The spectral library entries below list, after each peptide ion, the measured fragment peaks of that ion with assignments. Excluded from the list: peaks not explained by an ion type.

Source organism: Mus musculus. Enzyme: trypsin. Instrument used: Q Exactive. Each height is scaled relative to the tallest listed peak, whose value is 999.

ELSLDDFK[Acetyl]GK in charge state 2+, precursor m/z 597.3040
120.081;67 <F immonium>,
126.091;250 <K(ac)-NH3 immonium>,
129.102;220 <y1-H2O>,
147.112;83 <y1>,
173.128;398 <int LS-CO>,
201.123;112 <int LS>,
204.134;219 <y2>,
215.139;857 <a2>,
225.123;129 <b2-H2O>,
243.134;150 <b2>,
312.155;160 <b3-H2O>,
318.181;45 <int FK[Acetyl]>,
374.239;330 <y3>,
521.310;286 <y4>,
548.235;37 <int DDFK[Acetyl]>,
636.332;368 <y5>,
733.346;43 <y6-H2O>,
751.361;999 <y6>,
864.442;263 <y7>,
933.467;39 <y8-H2O>,
951.477;929 <y8>
Certainty: 99%

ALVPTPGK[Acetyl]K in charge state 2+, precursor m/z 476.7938
126.091;151 <K(ac)-NH3 immonium>,
129.102;265 <y1-H2O>,
143.118;46 <K(ac) immonium>,
147.113;40 <y1>,
157.133;306 <a2>,
171.112;88 <int PT-CO>,
185.128;711 <b2>,
197.128;41 <int VP>,
199.108;64 <int PT>,
317.218;72 <y2>,
325.186;92 <int PGK[Acetyl]>,
335.200;68 <y6 2+>,
471.292;999 <y4>,
651.380;103 <y6-H2O>,
669.392;787 <y6>
Certainty: 98%

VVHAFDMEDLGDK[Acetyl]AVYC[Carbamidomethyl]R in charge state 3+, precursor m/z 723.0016
104.053;62 <M immonium>,
110.071;192 <H immonium>,
120.081;170 <F immonium>,
126.091;965 <K(ac)-NH3 immonium>,
136.075;341 <Y immonium>,
143.117;71 <K(ac) immonium>,
175.119;213 <y1>,
286.138;97 <int DK[Acetyl]>,
335.149;237 <y2>,
336.202;212 <b3>,
343.160;78 <int GDK[Acetyl]>,
407.239;186 <b4>,
498.212;838 <y3>,
522.723;61 <b9 2+>,
554.311;68 <b5>,
597.281;808 <y4>,
668.317;959 <y5>,
669.329;476 <b6>,
800.375;70 <b7>,
838.422;267 <y6>,
929.417;100 <b8>,
953.449;251 <y7>,
1010.471;999 <y8>,
1044.446;783 <b9>,
1157.526;96 <b10>
Certainty: 99%

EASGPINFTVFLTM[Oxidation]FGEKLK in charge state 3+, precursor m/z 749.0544
102.055;221 <a1>,
120.081;819 <F immonium>,
129.102;560 <y1-H2O>,
130.086;208 <y1-NH3>,
147.112;274 <y1>,
173.092;509 <a2>,
183.076;311 <b2-H2O>,
201.086;158 <b2>,
242.113;180 <int SGP>,
260.196;268 <y2>,
325.186;162 <int PIN>,
327.128;166 <b4-H2O>,
715.392;191 <y12 2+>,
721.422;222 <y6>,
868.456;173 <y7>,
969.506;502 <y8>,
1082.592;270 <y9>,
1165.665;480 <y10-CH4SO>,
1229.660;541 <y10>,
1365.773;195 <y12-CH4SO>,
1690.884;999 <y14>
Certainty: 99%

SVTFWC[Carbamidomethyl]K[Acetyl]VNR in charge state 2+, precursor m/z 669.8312
120.081;145 <F immonium>,
159.091;148 <W immonium>,
159.113;473 <a2>,
175.119;103 <y1>,
187.107;263 <b2>,
221.128;247 <int TF-CO>,
249.123;35 <int TF>,
270.144;198 <b3-H2O>,
288.154;159 <b3>,
388.229;96 <y3>,
417.212;37 <b4-H2O>,
444.211;27 <y6-NH3 2+>,
452.727;64 <y6 2+>,
558.336;160 <y4>,
718.364;765 <y5>,
887.420;34 <y6-NH3>,
904.443;999 <y6>,
1051.512;407 <y7>,
1152.558;482 <y8>
Certainty: 99%

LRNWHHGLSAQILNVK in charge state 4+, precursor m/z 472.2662
101.071;201 <Q immonium>,
110.071;356 <H immonium>,
129.102;592 <y1-H2O>,
147.112;208 <y1>,
159.091;76 <W immonium>,
195.087;62 <int HG>,
228.134;220 <int LN>,
246.180;246 <y2>,
341.217;111 <int ILN>,
360.222;126 <y3>,
422.720;302 <b6 2+>,
507.770;148 <b8 2+>,
542.782;185 <b9-NH3 2+>,
551.289;111 <b9 2+>,
577.798;128 <b10-H2O 2+>,
586.391;333 <y5>,
586.808;113 <b10 2+>,
641.829;88 <b11-H2O 2+>,
650.837;260 <b11 2+>,
697.423;156 <y6-NH3>,
707.372;448 <b5>,
901.456;687 <b7>,
1083.556;999 <b9-H2O>
Certainty: 99%